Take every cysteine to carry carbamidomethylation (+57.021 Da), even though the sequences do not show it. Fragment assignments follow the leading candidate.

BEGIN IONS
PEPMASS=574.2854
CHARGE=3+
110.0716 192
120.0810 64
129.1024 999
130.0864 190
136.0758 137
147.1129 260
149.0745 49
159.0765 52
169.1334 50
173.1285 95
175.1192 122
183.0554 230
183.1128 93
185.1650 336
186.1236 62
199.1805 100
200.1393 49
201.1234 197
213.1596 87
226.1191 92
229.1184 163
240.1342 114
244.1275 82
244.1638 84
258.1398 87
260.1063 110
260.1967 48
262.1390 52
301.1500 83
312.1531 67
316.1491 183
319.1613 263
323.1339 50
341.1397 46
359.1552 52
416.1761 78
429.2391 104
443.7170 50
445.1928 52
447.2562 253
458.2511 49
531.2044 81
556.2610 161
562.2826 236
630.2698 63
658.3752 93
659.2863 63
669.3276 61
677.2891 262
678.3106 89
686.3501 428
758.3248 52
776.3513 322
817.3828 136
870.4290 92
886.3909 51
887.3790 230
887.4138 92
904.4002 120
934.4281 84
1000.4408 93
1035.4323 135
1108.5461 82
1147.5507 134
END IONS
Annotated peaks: 147.1129 -> y1, 262.1390 -> y2, 319.1613 -> y3, 447.2562 -> y4, 562.2826 -> y5, 129.1024 -> y1-H2O, 130.0864 -> y1-NH3, 244.1275 -> y2-H2O, 301.1500 -> y3-H2O, 887.4138 -> y8-NH3, 443.7170 -> y8-H2O++, 240.1342 -> b2-H2O, 556.2610 -> b5-NH3, 316.1491 -> SLD internal, 359.1552 -> DDK internal, 416.1761 -> DDKG internal, 445.1928 -> ESLD internal
Best hit: KESLDIMQVDDKGDK
Probability correct: 0.90
Modifications: none; Calculated monoisotopic mass: 1719.8349 Da; Share of listed intensity explained: 37%; Bond coverage: 5 of 14; Precursor neutral mass: 1719.834 Da

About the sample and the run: The study covers Spodoptera frugiperda and Trichoplusia ni. Conditions of this sample: strain: Sf21; material: cells; extract: tryptic peptides, high pH reversed-phase prefractionated; method: MaxQuant Andromeda peak list, HCD FTMS. The peptides come from proteins digested with trypsin. Multiply charged fragments may be listed at their singly charged m/z, since the data were charge-deconvoluted.